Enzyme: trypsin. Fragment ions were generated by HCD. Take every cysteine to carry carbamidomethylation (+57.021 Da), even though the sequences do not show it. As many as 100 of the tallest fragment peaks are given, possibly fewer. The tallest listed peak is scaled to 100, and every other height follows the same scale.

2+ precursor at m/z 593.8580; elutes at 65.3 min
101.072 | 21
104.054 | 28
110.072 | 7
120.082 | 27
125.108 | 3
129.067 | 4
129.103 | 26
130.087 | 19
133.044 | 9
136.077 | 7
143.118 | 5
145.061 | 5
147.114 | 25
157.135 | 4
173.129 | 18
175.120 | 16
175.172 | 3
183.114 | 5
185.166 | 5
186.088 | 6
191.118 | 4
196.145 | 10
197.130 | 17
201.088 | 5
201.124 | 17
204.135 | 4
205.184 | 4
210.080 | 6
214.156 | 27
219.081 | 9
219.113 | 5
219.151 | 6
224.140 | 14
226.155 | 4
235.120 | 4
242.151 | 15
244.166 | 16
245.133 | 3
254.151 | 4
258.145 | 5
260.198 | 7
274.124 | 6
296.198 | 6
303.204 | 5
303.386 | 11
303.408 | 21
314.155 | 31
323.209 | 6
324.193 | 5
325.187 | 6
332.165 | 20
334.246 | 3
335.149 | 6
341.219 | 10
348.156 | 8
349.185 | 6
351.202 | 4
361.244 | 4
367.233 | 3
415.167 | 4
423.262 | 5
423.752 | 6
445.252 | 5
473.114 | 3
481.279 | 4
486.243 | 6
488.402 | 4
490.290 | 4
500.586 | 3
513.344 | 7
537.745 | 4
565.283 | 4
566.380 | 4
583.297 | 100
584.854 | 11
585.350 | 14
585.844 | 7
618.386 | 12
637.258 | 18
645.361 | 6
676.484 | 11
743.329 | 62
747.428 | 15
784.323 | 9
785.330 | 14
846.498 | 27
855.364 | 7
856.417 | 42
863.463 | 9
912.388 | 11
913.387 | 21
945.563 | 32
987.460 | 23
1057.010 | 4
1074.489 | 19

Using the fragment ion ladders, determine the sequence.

The precursor at m/z 593.8580 with charge 2+ has a neutral mass of 1185.701 Da.

y-ion series, C-terminus onward, starting at 19.018 (water plus a proton):
y1 147.114: +128.096 = K
y2 260.198: +113.084 = L/I
y3 361.244: +101.046 = T
y4 490.290: +129.046 = E
y5 618.386: +128.096 = K
y6 747.428: +129.042 = E
y7 846.498: +99.070 = V
y8 945.563: +99.065 = V
Subtracting the last y ion from MH+: 241.15 = perhaps L/I + Q (order unknown)

b ladder, read from the N-terminal end, beginning with a proton (1.007):
b2 242.151: +241.144 = perhaps L/I + Q (order unknown)
b3 341.219: +99.068 = V

Partial sequence: <gap 241.144>VVEKETLK. I and L are not distinguished.

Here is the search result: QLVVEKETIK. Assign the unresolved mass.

QL weighs 241.143, for the gap of 241.144.
Its calculated mass is 1185.697 Da, and the precursor gives 1185.701.

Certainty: very high
Identified fragments: a_1 at 101.072, y_1-H2O at 129.103, y_1-NH3 at 130.087, y_1 at 147.114, a_2 at 214.156, b_2-H2O at 224.140, b_2 at 242.151, y_2 at 260.198, b_3-H2O at 323.209, b_3-NH3 at 324.193, b_3 at 341.219, y_3 at 361.244, b_4-NH3 at 423.262, y_7 2+ at 423.752, y_4 at 490.290, p-H2O 2+ at 584.854, p-NH3 2+ at 585.350, y_5 at 618.386, y_6 at 747.428, y_7 at 846.498, y_8 at 945.563
Likely interfering peptide: LSMLCPHSSR (2+), giving y_1 at 175.120, b_2 at 201.124, b_3 at 332.165, y_3 at 349.185, b_4 at 445.252, y_4 at 486.243, y_5 at 583.297, y_6 at 743.329, y_7 at 856.417, y_8 at 987.460, y_9 at 1074.489